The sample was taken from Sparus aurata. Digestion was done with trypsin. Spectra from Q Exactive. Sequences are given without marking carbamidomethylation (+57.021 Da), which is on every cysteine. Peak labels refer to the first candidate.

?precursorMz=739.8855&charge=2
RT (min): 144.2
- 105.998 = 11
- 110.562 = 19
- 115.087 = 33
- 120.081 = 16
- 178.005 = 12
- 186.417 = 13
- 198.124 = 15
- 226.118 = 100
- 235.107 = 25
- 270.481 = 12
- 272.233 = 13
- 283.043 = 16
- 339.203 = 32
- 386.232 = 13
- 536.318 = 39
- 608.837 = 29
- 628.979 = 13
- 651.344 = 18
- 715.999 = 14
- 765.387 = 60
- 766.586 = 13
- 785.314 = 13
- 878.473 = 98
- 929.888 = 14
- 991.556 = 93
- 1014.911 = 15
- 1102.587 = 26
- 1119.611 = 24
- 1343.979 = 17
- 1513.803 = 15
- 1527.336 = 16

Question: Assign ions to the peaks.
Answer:
536.32,y4
651.34,y5
765.39,y6
878.47,y7
991.56,y8
1119.61,y9
608.84,y10++
1102.59,y9-NH3
235.11,a2
198.12,int. PQ-CO
226.12,int. PQ
339.20,int. PQL
120.08,Imm-F

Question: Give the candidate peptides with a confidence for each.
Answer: DFPQLLNDTFLR 99%

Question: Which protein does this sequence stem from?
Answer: Uroporphyrinogen decarboxylase (UROD, A0A671WWX7), residues 25 to 36.